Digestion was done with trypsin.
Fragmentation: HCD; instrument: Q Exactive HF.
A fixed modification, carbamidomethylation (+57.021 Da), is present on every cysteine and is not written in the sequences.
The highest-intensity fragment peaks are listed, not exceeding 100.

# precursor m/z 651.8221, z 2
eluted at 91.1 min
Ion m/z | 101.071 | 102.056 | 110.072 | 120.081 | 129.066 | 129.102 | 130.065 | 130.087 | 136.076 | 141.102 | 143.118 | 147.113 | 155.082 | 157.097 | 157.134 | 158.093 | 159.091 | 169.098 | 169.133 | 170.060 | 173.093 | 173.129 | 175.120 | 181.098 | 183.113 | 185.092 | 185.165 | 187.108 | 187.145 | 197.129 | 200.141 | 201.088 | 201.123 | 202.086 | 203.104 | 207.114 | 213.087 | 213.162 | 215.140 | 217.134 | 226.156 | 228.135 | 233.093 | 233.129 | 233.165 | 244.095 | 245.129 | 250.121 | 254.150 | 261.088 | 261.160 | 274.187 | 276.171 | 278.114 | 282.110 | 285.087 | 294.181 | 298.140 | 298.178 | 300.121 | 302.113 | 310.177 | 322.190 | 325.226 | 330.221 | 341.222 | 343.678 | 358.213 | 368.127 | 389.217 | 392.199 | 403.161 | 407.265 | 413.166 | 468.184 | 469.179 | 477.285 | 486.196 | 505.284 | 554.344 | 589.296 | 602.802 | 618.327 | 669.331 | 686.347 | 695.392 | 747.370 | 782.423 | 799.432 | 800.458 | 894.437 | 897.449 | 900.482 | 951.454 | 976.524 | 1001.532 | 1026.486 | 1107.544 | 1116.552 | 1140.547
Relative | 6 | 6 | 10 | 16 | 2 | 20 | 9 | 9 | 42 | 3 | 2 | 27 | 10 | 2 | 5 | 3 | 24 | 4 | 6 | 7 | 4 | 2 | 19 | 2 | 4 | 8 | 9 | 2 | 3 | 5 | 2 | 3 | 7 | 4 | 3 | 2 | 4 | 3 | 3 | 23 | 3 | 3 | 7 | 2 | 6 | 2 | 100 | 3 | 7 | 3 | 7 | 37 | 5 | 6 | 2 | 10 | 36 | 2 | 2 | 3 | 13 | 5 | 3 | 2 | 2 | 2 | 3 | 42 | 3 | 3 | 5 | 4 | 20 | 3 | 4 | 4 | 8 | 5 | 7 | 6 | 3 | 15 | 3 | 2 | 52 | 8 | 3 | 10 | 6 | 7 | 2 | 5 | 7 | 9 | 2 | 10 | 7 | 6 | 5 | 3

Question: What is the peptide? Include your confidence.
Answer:
1. WDTTIPAEDVR (confidence 99%)

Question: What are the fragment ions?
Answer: 102.056 -> E immonium; 158.093 -> y(1)-NH3; 159.091 -> W immonium; 175.120 -> y(1); 274.187 -> y(2); 298.140 -> internal PAE; 302.113 -> b(2); 343.678 -> y(6)²⁺; 389.217 -> y(3); 403.161 -> b(3); 413.166 -> internal PAED; 486.196 -> b(4)-H2O; 589.296 -> y(5); 669.331 -> y(6)-NH3; 686.347 -> y(6); 799.432 -> y(7); 900.482 -> y(8); 1001.532 -> y(9); 1116.552 -> y(10)
Probably mixed in: YNEDSPYLFR [z=2] - 278.114 -> b(2); 322.190 -> y(2); 695.392 -> y(5); 782.423 -> y(6); 897.449 -> y(7); 1026.486 -> y(8)